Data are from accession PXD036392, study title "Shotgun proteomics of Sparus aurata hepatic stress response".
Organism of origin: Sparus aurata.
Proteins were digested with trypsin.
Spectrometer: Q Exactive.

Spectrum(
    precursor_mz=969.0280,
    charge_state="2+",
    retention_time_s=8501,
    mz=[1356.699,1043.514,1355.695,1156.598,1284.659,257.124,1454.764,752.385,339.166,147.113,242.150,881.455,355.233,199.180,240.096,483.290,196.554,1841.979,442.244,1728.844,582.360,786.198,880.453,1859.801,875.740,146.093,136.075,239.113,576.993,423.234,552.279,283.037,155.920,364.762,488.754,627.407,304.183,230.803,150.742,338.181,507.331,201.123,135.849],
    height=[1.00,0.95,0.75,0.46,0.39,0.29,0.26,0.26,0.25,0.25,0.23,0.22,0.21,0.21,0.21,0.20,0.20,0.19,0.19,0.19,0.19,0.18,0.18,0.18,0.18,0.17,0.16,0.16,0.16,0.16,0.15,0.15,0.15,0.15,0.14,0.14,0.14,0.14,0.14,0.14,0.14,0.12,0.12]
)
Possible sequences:
#1 LLQQVAQIYQSIEFTR | 0.99
Mods: none
Matched intensity: 59%
Bonds covered: 10 of 15
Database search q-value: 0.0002
Precursor neutral mass: 1936.041 Da
Residues the ladder does not order: L1-Q3, S11-I12, F14-R16
Ion assignments: 423.234 [y(3)+]; 552.279 [y(4)+]; 752.385 [y(6)+]; 880.453 [y(7)+]; 1043.514 [y(8)+]; 1156.598 [y(9)+]; 1284.659 [y(10)+]; 1355.695 [y(11)+]; 1454.764 [y(12)+]; 355.233 [b(3)+]; 483.290 [b(4)+]; 582.360 [b(5)+]; 199.180 [a(2)+]; 201.123 [int. SI]; 242.150 [int. LQ]; 257.124 [int. QQ]; 136.075 [imm Y]; 1356.699 [y(11)+ M+1]